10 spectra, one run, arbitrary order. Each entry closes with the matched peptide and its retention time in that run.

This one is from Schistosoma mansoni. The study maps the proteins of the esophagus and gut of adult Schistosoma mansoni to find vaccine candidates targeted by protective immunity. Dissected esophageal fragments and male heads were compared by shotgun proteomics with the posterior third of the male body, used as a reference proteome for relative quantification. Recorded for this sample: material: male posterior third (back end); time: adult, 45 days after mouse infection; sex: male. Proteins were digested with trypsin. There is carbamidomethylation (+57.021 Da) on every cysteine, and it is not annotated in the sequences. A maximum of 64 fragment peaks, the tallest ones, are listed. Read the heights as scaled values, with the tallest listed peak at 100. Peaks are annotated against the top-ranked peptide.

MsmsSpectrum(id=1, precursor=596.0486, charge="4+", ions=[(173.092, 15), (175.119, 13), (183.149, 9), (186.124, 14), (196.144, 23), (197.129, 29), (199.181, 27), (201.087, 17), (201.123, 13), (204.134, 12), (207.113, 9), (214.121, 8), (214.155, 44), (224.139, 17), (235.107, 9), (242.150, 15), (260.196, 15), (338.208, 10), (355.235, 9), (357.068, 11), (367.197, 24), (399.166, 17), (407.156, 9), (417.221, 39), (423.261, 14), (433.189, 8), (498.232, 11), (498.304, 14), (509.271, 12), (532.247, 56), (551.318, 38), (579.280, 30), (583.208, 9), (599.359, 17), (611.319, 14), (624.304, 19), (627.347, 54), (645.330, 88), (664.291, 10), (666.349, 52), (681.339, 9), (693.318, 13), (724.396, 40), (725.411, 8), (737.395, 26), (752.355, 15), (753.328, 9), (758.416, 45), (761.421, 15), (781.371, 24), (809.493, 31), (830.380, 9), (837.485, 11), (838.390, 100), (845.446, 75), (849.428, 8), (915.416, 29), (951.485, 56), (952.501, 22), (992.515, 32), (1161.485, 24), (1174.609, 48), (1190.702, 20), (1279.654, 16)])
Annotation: 204.134 (y2+); 367.197 (y3+); 579.280 (y5+); 693.318 (y6+); 830.380 (y7+); 1161.485 (y10+); 498.304 (b4+); 627.347 (b5+); 724.396 (b6+); 837.485 (b7+); 186.124 (y2-H2O+); 199.181 (a2+); 809.493 (a7+)
First choice: LIRDEPINVGLSDEHNPDYGK
ID confidence: 0.99
Next best: -
tR = 81.9 min

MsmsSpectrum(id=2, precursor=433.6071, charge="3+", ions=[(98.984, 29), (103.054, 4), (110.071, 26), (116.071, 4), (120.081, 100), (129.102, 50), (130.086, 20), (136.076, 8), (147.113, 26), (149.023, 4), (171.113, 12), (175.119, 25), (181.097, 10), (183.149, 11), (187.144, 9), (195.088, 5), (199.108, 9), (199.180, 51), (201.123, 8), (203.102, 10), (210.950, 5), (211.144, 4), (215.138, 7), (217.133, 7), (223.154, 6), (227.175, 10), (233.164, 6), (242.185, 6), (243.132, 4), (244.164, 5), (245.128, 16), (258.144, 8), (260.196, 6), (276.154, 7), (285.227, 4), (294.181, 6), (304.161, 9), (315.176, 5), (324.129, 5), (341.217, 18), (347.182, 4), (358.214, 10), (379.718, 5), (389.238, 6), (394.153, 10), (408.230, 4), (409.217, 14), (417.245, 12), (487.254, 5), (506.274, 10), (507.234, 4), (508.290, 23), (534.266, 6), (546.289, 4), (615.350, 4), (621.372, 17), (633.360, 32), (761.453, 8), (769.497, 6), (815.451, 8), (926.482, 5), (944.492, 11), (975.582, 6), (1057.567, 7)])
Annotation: 147.113 (y1+); 276.154 (y2+); 389.238 (y3+); 633.360 (y5+); 761.453 (y6+); 975.582 (y8+); 227.175 (b2+); 129.102 (y1-H2O+); 130.086 (y1-NH3+); 258.144 (y2-H2O+); 615.350 (y5-H2O+); 199.180 (a2+); 358.214 (int. PFI); 487.254 (int. PFIE); 120.081 (F immonium)
First choice: LLPTLKPFIEK
ID confidence: 0.99
Next best: -
tR = 104.5 min

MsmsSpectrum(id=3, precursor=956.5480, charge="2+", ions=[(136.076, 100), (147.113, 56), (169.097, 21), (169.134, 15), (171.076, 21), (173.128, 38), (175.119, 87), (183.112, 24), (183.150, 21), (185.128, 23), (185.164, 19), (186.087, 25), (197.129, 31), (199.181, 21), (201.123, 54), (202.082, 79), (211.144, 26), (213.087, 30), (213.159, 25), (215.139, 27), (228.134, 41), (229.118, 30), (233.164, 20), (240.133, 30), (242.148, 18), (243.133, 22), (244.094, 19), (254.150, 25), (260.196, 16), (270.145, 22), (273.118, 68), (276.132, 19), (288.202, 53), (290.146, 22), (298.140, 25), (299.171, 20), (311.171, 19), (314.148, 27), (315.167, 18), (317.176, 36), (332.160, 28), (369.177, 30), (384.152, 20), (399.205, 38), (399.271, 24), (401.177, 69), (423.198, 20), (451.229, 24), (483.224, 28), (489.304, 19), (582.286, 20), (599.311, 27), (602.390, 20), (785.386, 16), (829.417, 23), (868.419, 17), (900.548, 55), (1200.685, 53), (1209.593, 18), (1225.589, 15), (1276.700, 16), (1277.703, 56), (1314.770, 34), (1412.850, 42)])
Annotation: 147.113 (y1+); 260.196 (y2+); 489.304 (y4+); 602.390 (y5+); 900.548 (y8+); 1200.685 (y11+); 1412.850 (y13+); 202.082 (b2+); 273.118 (b3+); 401.177 (b4+); 599.311 (b6+); 384.152 (b4-NH3+); 483.224 (b5-NH3+); 582.286 (b6-NH3+); 299.171 (int. AQV); 314.148 (int. NAQ); 315.167 (int. ISN)
First choice: SNAQVVISNVGQLLQTLK
ID confidence: 0.99
Next best: -
tR = 183.9 min

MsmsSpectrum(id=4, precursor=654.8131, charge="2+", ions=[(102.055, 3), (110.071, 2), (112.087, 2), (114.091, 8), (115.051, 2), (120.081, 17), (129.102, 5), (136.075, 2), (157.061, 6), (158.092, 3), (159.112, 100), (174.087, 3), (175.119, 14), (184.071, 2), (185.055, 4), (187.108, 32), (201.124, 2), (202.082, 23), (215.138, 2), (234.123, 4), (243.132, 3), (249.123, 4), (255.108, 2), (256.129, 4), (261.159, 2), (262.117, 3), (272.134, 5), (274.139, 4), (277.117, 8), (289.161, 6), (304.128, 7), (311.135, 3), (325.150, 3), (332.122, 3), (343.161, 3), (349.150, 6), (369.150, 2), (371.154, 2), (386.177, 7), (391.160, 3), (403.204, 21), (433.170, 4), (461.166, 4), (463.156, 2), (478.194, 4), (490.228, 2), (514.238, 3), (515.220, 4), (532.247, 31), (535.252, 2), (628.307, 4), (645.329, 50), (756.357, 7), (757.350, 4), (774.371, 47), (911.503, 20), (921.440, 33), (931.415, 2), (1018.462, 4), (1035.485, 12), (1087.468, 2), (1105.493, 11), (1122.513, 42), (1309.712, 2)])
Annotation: 175.119 (y1+); 289.161 (y2+); 403.204 (y3+); 532.247 (y4+); 645.329 (y5+); 774.371 (y6+); 921.440 (y7+); 1035.485 (y8+); 1122.513 (y9+); 187.108 (b2+); 274.139 (b3+); 535.252 (b5+); 158.092 (y1-NH3+); 272.134 (y2-NH3+); 386.177 (y3-NH3+); 514.238 (y4-H2O+); 515.220 (y4-NH3+); 628.307 (y5-NH3+); 756.357 (y6-H2O+); 757.350 (y6-NH3+); 1018.462 (y8-NH3+); 1105.493 (y9-NH3+); 256.129 (b3-H2O+); 371.154 (b4-NH3+); 159.112 (a2+); 174.087 (int. SN-CO); 184.071 (int. SN-H2O); 202.082 (int. SN); 215.138 (int. EI-CO); 234.123 (int. NF-CO); 243.132 (int. EI); 249.123 (int. FE-CO); 262.117 (int. NF); 277.117 (int. FE); 349.150 (int. SNF); 391.160 (int. NFE); 478.194 (int. SNFE); 102.055 (E immonium); 112.087 (R-NH3 immonium); 120.081 (F immonium)
First choice: SVSNFEIENNR
ID confidence: 0.99
Next best: -
tR = 51.9 min

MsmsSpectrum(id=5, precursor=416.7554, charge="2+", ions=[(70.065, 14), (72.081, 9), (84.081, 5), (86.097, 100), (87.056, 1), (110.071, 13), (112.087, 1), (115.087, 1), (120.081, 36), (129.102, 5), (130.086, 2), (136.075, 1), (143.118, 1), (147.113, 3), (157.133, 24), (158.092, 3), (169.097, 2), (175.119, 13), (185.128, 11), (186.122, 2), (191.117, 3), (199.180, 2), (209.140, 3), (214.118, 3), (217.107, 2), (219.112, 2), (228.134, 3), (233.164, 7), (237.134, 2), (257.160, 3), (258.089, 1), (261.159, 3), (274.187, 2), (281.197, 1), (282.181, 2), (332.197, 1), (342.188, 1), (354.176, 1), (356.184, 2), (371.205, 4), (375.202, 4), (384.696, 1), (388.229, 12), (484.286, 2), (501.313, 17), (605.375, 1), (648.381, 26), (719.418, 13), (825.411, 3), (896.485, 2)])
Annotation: 175.119 (y1+); 274.187 (y2+); 388.229 (y3+); 501.313 (y4+); 648.381 (y5+); 719.418 (y6+); 185.128 (b2+); 332.197 (b3+); 158.092 (y1-NH3+); 257.160 (y2-NH3+); 371.205 (y3-NH3+); 484.286 (y4-NH3+); 157.133 (a2+); 186.122 (int. NV-CO); 191.117 (int. AF-CO); 214.118 (int. NV); 219.112 (int. AF); 228.134 (int. LN); 233.164 (int. FL-CO); 261.159 (int. FL); 375.202 (int. FLN); 72.081 (V immonium); 86.097 (L/I immonium); 87.056 (N immonium); 112.087 (R-NH3 immonium); 120.081 (F immonium)
First choice: LAFLNVR
ID confidence: 0.99
Next best: -
tR = 83.3 min

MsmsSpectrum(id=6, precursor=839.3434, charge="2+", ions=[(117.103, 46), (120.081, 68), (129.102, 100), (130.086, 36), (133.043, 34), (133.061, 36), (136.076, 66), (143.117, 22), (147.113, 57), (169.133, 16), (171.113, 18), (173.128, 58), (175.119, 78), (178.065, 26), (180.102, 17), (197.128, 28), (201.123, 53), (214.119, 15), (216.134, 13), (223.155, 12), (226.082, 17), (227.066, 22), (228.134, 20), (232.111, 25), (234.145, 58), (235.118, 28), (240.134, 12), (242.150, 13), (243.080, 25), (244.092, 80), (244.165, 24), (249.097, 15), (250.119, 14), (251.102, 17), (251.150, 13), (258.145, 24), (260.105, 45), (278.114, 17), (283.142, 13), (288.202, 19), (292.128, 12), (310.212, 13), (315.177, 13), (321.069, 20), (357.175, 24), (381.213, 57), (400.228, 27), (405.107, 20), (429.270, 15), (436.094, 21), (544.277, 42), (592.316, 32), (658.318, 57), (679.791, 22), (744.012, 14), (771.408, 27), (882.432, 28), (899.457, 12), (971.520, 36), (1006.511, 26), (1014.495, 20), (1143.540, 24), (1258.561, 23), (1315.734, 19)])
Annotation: 147.113 (y1+); 234.145 (y2+); 381.213 (y3+); 544.277 (y4+); 658.318 (y5+); 771.408 (y6+); 899.457 (y7+); 1014.495 (y8+); 1143.540 (y9+); 1258.561 (y10+); 260.105 (b2+); 129.102 (y1-H2O+); 130.086 (y1-NH3+); 216.134 (y2-H2O+); 882.432 (y7-NH3+); 232.111 (a2+); 357.175 (int. DQL); 405.107 (int. CDE); 436.094 (int. CCD); 120.081 (F immonium); 133.043 (C(cam) immonium); 136.076 (Y immonium)
First choice: VCCDEDQLNYFSK
ID confidence: 0.99
Next best: -
tR = 84.3 min

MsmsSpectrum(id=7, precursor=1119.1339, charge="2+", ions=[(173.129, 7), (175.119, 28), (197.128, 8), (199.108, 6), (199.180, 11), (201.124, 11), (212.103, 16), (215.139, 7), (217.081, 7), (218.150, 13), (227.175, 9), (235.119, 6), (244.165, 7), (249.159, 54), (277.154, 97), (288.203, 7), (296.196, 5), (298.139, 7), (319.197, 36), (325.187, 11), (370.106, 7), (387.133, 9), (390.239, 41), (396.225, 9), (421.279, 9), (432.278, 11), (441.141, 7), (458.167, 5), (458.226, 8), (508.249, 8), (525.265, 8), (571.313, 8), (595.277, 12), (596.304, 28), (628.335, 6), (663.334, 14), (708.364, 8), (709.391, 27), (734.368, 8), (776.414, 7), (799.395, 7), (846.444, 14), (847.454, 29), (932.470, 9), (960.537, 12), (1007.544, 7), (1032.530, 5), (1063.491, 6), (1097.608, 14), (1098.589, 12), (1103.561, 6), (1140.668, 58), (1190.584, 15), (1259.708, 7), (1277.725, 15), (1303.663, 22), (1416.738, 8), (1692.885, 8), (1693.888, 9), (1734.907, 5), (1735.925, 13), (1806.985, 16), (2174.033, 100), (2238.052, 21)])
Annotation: 218.150 (y2+); 319.197 (y3+); 432.278 (y4+); 1140.668 (y11+); 1277.725 (y12+); 1734.907 (y17+); 277.154 (b2+); 390.239 (b3+); 776.414 (b7+); 847.454 (b8+); 960.537 (b9+); 1097.608 (b10+); 1692.885 (b16+); 201.124 (y2-NH3+); 1259.708 (y12-H2O+); 249.159 (a2+); 197.128 (int. IT-H2O); 199.180 (int. IL-CO); 212.103 (int. PN); 215.139 (int. IT); 227.175 (int. IL); 235.119 (int. HP); 325.187 (int. PNI); 396.225 (int. PNIA); 525.265 (int. PNIAE); 596.304 (int. PNIAEA); 1693.888 (b16+ M+1)
First choice: LYILSGEALHPNIAEALITAK
ID confidence: 0.99
Next best: -
tR = 164.4 min

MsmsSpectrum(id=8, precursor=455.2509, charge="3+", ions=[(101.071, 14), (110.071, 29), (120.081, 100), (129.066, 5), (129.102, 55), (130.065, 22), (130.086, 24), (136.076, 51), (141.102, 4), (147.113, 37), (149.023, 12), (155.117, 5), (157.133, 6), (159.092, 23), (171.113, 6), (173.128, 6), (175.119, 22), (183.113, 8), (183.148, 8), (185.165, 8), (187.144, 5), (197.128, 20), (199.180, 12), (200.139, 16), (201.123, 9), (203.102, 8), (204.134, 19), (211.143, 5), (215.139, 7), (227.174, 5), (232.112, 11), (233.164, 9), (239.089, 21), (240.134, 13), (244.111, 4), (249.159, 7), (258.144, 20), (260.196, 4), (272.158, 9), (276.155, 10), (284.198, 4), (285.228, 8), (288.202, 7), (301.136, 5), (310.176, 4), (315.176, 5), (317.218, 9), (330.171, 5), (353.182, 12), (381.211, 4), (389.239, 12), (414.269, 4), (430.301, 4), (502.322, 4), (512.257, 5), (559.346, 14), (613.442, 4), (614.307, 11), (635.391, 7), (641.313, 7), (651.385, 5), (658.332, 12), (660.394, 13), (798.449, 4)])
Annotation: 147.113 (y1+); 276.155 (y2+); 389.239 (y3+); 502.322 (y4+); 559.346 (y5+); 660.394 (y6+); 129.102 (y1-H2O+); 130.086 (y1-NH3+); 258.144 (y2-H2O+); 240.134 (b2-NH3+); 120.081 (b2-H2O++); 101.071 (a1+); 272.158 (int. TGL); 284.198 (int. GLL); 159.092 (W immonium)
First choice: QKNWFTGLLEK
ID confidence: 0.99
Next best: -
tR = 111.5 min

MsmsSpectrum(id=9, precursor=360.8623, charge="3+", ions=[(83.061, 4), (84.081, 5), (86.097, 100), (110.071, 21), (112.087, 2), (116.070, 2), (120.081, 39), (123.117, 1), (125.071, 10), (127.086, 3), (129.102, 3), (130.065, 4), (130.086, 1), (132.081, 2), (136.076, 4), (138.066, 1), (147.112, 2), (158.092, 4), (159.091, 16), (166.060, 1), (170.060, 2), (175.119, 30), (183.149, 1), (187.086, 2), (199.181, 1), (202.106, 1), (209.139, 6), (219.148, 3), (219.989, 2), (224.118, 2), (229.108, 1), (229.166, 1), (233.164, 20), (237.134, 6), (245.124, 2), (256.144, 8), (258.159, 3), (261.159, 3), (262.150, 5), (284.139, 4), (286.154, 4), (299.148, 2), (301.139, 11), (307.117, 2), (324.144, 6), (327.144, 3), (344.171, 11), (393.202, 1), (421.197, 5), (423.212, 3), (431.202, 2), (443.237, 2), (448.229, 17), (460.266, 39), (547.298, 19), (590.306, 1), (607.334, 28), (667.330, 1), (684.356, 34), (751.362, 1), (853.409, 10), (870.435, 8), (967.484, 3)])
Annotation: 175.119 (y1+); 262.150 (y2+); 448.229 (y3+); 547.298 (y4+); 684.356 (y5+); 870.435 (y6+); 967.484 (y7+); 158.092 (y1-NH3+); 245.124 (y2-NH3+); 431.202 (y3-NH3+); 667.330 (y5-NH3+); 853.409 (y6-NH3+); 183.149 (a2+); 209.139 (int. HV-CO); 237.134 (int. HV); 256.144 (int. PW-CO); 258.159 (int. VW-CO); 284.139 (int. PW); 286.154 (int. VW); 324.144 (int. WH); 421.197 (int. PWH); 423.212 (int. WHV); 86.097 (L/I immonium); 110.071 (H immonium); 112.087 (R-NH3 immonium); 159.091 (W immonium)
First choice: LPWHVWSR
ID confidence: 0.99
Next best: -
tR = 84.0 min

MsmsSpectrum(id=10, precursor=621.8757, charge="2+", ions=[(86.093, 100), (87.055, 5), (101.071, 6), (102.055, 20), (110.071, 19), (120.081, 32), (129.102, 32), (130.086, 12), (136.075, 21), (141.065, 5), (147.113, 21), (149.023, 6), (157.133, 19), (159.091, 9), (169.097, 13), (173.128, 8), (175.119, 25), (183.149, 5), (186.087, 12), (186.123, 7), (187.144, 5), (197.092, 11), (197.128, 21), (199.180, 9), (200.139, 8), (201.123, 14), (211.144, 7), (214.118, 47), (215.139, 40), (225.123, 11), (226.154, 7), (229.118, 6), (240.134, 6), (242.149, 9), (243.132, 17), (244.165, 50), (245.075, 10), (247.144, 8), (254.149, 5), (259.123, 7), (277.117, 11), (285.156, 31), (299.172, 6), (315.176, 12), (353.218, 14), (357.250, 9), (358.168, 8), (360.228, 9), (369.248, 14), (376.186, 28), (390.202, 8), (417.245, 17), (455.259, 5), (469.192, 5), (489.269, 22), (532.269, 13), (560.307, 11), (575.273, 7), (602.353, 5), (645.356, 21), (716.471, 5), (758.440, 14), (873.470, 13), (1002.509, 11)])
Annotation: 147.113 (y1+); 244.165 (y2+); 357.250 (y3+); 716.471 (y6+); 214.118 (b2+); 285.156 (b3+); 129.102 (y1-H2O+); 130.086 (y1-NH3+); 226.154 (y2-H2O+); 197.092 (b2-NH3+); 186.123 (a2+); 299.172 (int. NAI); 360.228 (int. FVI); 376.186 (int. EFV); 390.202 (int. IEF); 489.269 (int. IEFV); 87.055 (N immonium); 102.055 (E immonium); 120.081 (F immonium)
First choice: VNAIEFVIIPK
ID confidence: 0.99
Next best: -
Further peaks fit a co-eluting peptide: ELEDLLDLER, charge 2, m/z 622.82; its peaks: 175.119 (y1+); 243.132 (b2+); 417.245 (y3+); 532.269 (y4+); 645.356 (y5+); 758.440 (y6+); 873.470 (y7+); 1002.509 (y8+)
tR = 138.3 min